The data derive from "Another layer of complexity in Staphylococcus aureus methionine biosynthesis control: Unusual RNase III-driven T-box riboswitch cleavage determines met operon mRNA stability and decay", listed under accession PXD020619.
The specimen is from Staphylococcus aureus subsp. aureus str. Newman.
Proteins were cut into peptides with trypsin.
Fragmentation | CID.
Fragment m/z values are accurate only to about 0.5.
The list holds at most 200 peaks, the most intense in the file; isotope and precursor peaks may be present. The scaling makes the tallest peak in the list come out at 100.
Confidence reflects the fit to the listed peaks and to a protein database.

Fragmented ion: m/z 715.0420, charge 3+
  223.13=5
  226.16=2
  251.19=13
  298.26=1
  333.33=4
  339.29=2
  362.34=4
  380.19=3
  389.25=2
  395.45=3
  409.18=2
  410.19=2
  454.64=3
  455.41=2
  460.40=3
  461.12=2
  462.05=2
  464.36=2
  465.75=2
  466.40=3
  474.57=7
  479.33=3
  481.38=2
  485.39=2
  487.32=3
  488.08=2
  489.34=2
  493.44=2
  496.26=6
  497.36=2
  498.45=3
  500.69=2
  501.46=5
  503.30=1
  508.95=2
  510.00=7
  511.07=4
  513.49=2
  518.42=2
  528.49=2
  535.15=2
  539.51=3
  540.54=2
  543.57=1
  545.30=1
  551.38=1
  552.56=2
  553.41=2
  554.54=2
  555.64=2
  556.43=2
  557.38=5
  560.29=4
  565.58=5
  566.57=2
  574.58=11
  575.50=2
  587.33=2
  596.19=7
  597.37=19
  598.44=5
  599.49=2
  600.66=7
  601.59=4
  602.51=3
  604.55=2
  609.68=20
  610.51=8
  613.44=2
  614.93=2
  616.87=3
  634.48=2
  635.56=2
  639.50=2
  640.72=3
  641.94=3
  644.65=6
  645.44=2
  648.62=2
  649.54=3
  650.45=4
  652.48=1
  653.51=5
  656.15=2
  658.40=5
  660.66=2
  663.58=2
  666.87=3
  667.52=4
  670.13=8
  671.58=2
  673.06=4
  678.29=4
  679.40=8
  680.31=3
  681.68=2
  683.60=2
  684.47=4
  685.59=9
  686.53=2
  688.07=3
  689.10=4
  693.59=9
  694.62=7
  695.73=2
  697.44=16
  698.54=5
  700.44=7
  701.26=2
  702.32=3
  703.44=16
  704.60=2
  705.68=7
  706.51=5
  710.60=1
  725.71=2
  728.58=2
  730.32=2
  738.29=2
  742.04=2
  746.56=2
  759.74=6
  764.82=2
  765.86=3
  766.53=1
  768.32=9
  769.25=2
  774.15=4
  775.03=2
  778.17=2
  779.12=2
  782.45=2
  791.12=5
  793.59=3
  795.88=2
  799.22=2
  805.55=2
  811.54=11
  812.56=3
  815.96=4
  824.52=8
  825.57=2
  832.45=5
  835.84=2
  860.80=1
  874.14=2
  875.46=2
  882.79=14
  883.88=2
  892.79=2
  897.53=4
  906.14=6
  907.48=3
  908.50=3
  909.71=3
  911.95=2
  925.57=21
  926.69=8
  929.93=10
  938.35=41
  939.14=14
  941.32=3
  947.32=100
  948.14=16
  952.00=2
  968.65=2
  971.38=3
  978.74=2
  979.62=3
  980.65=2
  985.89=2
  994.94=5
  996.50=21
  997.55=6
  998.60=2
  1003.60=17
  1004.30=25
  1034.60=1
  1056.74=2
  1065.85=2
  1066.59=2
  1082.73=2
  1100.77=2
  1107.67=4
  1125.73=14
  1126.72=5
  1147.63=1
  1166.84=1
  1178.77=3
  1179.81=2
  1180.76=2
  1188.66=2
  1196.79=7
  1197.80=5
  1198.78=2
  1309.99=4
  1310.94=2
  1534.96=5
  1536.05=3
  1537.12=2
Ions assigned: 333.33 (y(3) +GTR), 496.26 (y(4) +Y), 597.37 (y(5) +T), 811.54 (y(7) +TL), 925.57 (y(8) +N), 996.50 (y(9) +A), 1125.73 (y(10) +E), 1196.79 (y(11) +A), 1534.96 (y(14) +PQL), 768.32 (y(14)++), 882.79 (y(16)++ +TK), 947.32 (y(17)++ +E), 1003.60 (y(18)++ +I), 251.19 (b(2) +HI), 380.19 (b(3) +E), 481.38 (b(4) +T), 574.58 (b(10)++), 938.35 (y(17)-H2O++), 609.68 (b(11)++ or b(5)), 497.36 (y(4) 13C), 598.44 (y(5) 13C), 812.56 (y(7) 13C), 926.69 (y(8) 13C), 997.55 (y(9) 13C), 1126.72 (y(10) 13C), 1197.80 (y(11) 13C), 1536.05 (y(14) 13C)
Leading candidate: HIETKPQLAEANTLTYGTR - secure
Mods: none
Calculated mass: 2142.1069 Da
Precursor mass error: -1.3 ppm
Intensity explained: 39%
Protein match: 6-phosphogluconate dehydrogenase, decarboxylating (NWMN_2201, A0A0H3KID5)
Position in protein: 124-142
Order not fixed by the main ion series: P6-L8, T13-L14, G17-R19